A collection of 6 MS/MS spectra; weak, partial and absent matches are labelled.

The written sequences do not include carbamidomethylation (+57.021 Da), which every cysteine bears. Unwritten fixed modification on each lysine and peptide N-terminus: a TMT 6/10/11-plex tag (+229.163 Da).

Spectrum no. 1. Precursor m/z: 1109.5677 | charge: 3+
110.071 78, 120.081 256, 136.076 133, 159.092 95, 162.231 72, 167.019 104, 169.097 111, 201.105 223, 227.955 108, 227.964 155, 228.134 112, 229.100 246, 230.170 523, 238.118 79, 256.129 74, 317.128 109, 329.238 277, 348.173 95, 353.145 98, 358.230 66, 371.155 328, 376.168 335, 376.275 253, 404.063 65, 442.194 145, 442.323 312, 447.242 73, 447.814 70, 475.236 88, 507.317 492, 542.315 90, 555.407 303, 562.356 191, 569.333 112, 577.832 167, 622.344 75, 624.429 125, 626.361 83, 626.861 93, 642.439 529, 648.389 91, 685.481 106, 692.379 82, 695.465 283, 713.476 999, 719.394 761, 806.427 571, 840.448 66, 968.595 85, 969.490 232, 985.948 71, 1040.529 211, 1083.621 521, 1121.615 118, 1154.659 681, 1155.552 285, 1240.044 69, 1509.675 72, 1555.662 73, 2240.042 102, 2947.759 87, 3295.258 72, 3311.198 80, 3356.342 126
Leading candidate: VIISAPSADAPMFVCGVNLDAYSPDMK
Certainty: very high
Molecular formula: C142[13C]8H238N32[15N]2O44S3; Error: +0.3 ppm; Backbone bonds with an ion: 16 of 26; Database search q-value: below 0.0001; Measured neutral mass: 3325.681 Da; Stretches of unproven order: P6-A8, P11-L19
Annotated peaks:
  120.081 F immonium
  136.076 Y immonium
  169.097 internal AP
  201.105 internal PM-CO
  228.134 internal NL
  229.100 internal PM
  230.170 intact tag
  238.118 internal SAP-H2O
  256.129 internal SAP
  317.128 internal VCG
  329.238 b1
  371.155 internal PSAD
  376.168 internal PMF
  376.275 y1
  442.194 internal PSADA
  442.323 b2
  475.236 internal PMFV
  507.317 y2
  555.407 b3
  622.344 y3
  624.429 b4-H2O
  642.439 b4
  685.481 a5
  695.465 b5-H2O
  713.476 b5
  719.394 y4
  806.427 y5
  968.595 b8
  969.490 y6
  1040.529 y7
  1083.621 b9
  1154.659 b10
  1155.552 y8

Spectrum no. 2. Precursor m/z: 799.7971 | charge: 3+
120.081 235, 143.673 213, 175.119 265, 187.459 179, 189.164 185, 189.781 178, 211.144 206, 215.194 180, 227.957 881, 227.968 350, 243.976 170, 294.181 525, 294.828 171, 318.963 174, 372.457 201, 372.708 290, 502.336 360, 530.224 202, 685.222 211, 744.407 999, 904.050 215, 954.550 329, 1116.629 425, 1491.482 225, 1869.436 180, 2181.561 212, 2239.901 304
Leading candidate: LADNTPITILGESLLDLLTR
Certainty: high
Molecular formula: C104[13C]4H186N25[15N]O34; Error: -1.4 ppm; Backbone bonds with an ion: 5 of 19; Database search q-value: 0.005; Measured neutral mass: 2396.369 Da; Stretches of unproven order: L1-T5, P6-I7, T8-L10, G11-D16, L17-T19
Annotated peaks:
  175.119 y1
  502.336 y4
  744.407 b5
  954.550 b7
  1116.629 y10

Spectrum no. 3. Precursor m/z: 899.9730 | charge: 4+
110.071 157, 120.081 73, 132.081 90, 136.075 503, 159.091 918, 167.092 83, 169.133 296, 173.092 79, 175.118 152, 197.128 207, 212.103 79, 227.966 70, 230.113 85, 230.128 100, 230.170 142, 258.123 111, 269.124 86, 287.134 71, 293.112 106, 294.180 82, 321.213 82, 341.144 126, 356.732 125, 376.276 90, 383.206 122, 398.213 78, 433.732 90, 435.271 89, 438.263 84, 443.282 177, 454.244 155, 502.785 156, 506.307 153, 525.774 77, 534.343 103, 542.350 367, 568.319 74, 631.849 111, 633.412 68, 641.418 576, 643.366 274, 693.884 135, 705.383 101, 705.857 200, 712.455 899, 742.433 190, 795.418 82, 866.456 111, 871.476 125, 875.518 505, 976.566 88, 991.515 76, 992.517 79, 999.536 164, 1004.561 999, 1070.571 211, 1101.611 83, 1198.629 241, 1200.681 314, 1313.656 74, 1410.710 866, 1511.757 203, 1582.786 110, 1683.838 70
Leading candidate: NVVVAYEPVWAIGTGQTATPDQAQEVHAFLR
Certainty: very high
Molecular formula: C160[13C]4H251N42[15N]O48; Error: +0.1 ppm; Backbone bonds with an ion: 22 of 30; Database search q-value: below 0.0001; Measured neutral mass: 3595.863 Da; Stretches of unproven order: N1-V2, W10-Q16, F29-L30
Annotated peaks:
  110.071 H immonium
  120.081 F immonium
  136.075 Y immonium
  159.091 W immonium
  169.133 internal PV-CO
  173.092 internal TA
  175.118 y1
  197.128 internal PV
  212.103 internal QT-H2O
  230.113 internal QT
  230.128 internal WA-CO
  230.170 intact tag
  258.123 internal WA
  269.124 internal TGQ-H2O
  287.134 internal TGQ
  293.112 internal YE
  341.144 internal PDQ
  383.206 internal PVW
  435.271 y3
  443.282 b2
  454.244 internal PVWA
  506.307 y4
  542.350 b3
  641.418 b4
  643.366 y5
  705.857 y12(2+)
  712.455 b5
  742.433 y6
  871.476 y7
  875.518 b6
  976.566 a7
  999.536 y8
  1004.561 b7
  1070.571 y9
  1101.611 b8
  1198.629 y10
  1200.681 b9
  1313.656 y11
  1410.710 y12
  1511.757 y13
  1582.786 y14
  1683.838 y15

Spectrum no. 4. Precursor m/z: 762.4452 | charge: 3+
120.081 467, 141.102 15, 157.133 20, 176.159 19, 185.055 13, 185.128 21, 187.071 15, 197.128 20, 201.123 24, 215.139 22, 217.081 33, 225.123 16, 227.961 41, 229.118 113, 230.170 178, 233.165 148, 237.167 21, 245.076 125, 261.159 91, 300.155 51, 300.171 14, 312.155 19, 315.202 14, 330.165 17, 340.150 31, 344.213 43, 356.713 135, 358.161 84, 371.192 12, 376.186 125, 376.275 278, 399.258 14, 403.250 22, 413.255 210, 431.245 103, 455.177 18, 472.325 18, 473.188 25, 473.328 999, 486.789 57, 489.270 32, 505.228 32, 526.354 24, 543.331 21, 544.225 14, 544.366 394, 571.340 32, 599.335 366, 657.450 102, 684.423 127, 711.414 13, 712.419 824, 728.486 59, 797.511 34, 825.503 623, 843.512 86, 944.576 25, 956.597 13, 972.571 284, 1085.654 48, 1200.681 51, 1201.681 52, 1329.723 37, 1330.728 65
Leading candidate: NSPAIIFIDEIDAIAPK
Certainty: very high
Molecular formula: C100[13C]8H175N21[15N]2O30; Error: +2.3 ppm; Backbone bonds with an ion: 15 of 16; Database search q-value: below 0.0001; Measured neutral mass: 2284.314 Da; Stretches of unproven order: P3-A4
Annotated peaks:
  120.081 F immonium
  157.133 internal AI-CO
  185.128 internal AI
  187.071 internal DA
  201.123 internal ID-CO
  217.081 internal DE-CO
  229.118 internal ID
  230.170 intact tag
  233.165 internal IF-CO
  237.167 y2(2+)
  245.076 internal DE
  261.159 internal IF
  300.155 internal IDA
  340.150 internal IDE-H2O
  344.213 b1
  358.161 internal IDE
  371.192 internal DAIA
  376.186 internal FID
  376.275 y1
  403.250 a2
  413.255 y6-H2O(2+)
  431.245 b2
  473.188 internal DEID
  473.328 y2
  489.270 internal IFID
  505.228 internal FIDE
  526.354 y3-H2O
  544.366 y3
  571.340 a4
  599.335 b4
  657.450 y4
  684.423 a5
  712.419 b5
  728.486 y5
  797.511 a6
  825.503 b6
  843.512 y6
  944.576 a7
  956.597 y7
  972.571 b7
  1085.654 b8
  1200.681 b9
  1201.681 b9 iso1
  1329.723 b10

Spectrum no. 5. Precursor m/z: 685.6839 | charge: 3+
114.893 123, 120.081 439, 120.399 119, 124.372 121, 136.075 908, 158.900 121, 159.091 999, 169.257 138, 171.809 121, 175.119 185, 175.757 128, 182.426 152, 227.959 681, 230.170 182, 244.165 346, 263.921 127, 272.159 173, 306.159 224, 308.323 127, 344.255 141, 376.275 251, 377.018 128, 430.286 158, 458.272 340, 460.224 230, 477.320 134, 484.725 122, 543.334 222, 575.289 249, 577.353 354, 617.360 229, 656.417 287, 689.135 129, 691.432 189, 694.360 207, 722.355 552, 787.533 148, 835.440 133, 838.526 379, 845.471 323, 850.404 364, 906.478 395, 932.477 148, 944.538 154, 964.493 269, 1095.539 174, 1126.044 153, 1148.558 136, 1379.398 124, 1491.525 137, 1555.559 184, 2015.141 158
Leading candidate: SEEFIAWLYNDSPVR
Certainty: high
Molecular formula: C92[13C]4H140N21[15N]O28; Error: -0.6 ppm; Backbone bonds with an ion: 7 of 14; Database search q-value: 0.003; Measured neutral mass: 2054.030 Da; Stretches of unproven order: S1-E3, W7-L8, Y9-D11, S12-V14
Annotated peaks:
  120.081 F immonium
  136.075 Y immonium
  159.091 W immonium
  175.119 y1
  230.170 intact tag
  458.272 y4
  575.289 b3
  694.360 a4
  722.355 b4
  835.440 b5
  850.404 y7
  906.478 b6

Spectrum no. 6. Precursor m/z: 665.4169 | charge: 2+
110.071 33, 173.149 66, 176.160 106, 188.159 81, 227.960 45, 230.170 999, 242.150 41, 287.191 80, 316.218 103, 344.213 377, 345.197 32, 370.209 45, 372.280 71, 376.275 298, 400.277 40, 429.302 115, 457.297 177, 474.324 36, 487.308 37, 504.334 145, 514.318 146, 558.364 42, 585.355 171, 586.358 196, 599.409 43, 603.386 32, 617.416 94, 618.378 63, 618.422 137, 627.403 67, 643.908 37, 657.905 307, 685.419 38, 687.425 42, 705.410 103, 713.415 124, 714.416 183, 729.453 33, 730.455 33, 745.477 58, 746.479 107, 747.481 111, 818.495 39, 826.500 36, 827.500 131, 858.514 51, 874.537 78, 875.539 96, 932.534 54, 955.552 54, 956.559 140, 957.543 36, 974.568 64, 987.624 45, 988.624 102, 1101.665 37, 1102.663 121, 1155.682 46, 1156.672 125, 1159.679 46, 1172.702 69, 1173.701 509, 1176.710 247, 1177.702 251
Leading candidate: AAAAAAGLAGK
Certainty: moderate
Measured neutral mass: 1328.819 Da
Annotated peaks:
  230.170 intact tag
  376.275 y1
  487.308 y3-NH3
  504.334 y3
  514.318 b4
  585.355 b5
  599.409 y4-H2O
  617.416 y4
  685.419 a7
  713.415 b7
  745.477 y6
  826.500 b8

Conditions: Sample: Drosophila melanogaster. The sample was digested using trypsin. Data were collected with HCD fragmentation on Orbitrap Fusion.